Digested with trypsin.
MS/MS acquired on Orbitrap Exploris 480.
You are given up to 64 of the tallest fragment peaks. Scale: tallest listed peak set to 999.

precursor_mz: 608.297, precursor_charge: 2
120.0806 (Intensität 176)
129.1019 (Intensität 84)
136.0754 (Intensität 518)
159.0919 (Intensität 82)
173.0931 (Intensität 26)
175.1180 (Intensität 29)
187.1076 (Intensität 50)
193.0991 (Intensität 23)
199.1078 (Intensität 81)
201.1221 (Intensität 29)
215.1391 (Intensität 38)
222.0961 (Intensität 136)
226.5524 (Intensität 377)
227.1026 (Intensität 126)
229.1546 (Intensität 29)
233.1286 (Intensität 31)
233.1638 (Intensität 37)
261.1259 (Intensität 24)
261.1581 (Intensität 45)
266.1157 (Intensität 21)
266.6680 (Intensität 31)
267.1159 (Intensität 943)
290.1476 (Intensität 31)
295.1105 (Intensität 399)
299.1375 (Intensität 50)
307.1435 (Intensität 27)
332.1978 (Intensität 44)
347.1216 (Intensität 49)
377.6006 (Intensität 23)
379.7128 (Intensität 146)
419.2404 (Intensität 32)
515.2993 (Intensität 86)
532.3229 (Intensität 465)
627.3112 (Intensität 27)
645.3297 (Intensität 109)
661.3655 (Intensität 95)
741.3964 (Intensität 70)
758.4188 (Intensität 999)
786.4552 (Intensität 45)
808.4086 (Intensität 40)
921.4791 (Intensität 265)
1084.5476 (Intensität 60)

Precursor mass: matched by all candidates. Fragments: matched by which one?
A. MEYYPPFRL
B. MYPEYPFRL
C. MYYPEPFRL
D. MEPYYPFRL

C; MYYPEPFRL.

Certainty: high
Fragment matches: 120.0806: imm F; 136.0754: imm Y; 199.1078: PE-CO internal; 227.1026: PE internal; 266.6680: y4^2; 267.1159: a2; 295.1105: b2; 379.7128: y6^2; 515.2993: y4-NH3; 532.3229: y4; 661.3655: y5; 741.3964: y6-NH3; 758.4188: y6; 921.4791: y7; 1084.5476: y8